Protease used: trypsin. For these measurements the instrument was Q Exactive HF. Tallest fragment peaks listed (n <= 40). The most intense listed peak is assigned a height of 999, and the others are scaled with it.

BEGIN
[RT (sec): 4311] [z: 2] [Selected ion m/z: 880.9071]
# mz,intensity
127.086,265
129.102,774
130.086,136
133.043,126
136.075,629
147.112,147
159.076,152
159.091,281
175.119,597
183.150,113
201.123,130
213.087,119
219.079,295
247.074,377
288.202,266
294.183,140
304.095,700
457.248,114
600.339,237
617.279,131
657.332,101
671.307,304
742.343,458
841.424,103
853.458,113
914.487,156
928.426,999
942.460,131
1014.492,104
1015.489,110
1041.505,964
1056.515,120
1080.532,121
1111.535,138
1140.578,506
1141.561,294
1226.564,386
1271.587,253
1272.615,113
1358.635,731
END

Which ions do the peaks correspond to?
175.119 → y1 +R
671.307 → y5
742.343 → y6 +A
928.426 → y7 +W
1041.505 → y8 +I
1140.578 → y9 +V
1358.635 → y11 +SM
247.074 → b2 +DM
304.095 → b3 +G
219.079 → a2
159.091 → immonium W

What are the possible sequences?
#1 DMGVSMVIWANHNMR (prob. 0.99)